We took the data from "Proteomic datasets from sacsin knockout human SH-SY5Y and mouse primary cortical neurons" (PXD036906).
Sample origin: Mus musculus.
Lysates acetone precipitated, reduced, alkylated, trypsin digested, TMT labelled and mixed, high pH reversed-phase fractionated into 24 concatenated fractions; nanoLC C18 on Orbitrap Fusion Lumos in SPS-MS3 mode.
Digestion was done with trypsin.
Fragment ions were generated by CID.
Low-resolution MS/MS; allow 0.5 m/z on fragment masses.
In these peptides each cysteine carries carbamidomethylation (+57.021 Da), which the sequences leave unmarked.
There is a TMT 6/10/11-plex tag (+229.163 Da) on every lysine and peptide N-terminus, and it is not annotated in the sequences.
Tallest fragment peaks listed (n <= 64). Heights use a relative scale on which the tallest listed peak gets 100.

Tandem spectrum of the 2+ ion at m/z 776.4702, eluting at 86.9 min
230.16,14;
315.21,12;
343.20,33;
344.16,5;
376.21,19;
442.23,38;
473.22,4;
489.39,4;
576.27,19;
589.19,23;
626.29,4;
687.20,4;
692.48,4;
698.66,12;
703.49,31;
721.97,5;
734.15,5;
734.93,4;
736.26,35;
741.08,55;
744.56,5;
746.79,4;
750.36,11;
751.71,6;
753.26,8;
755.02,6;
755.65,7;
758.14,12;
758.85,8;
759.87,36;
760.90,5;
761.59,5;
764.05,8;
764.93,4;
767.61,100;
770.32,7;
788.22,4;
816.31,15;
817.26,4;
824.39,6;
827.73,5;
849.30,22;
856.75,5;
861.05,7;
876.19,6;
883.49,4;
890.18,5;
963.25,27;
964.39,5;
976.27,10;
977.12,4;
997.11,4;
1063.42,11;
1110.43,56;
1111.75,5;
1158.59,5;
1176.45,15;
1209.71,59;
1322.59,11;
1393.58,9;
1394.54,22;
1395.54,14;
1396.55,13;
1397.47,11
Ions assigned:
- y1 +K, 376.21
- y2 +L, 489.39
- y3 +S, 576.27
- y4 +C, 736.26
- y5 +L, 849.30
- y6 +N, 963.25
- y7 +F, 1110.43
- y8 +V, 1209.71
- b1 +I, 343.20
- b2 +V, 442.23
- b3 +F, 589.19
- b4 +N, 703.49
- b5 +L, 816.31
- b6 +C, 976.27
- b7 +S, 1063.42
- b8 +L, 1176.45
- b8-H2O, 1158.59
- a1, 315.21
- precursor-H2O²⁺, 767.61
- b5 iso1, 817.26
- y6 iso1, 964.39
- b6 iso1, 977.12
Putative IDs:
1) IVFNLCSLK: 99%
PTMs: only the fixed ones
Calculated mass: 1550.9260 Da
Mass error: -0.1 ppm
Matched intensity: 59%
Bonds covered: 8 of 8
Species: Mus musculus
Precursor neutral mass: 1550.926 Da
Residues the ladder does not order: none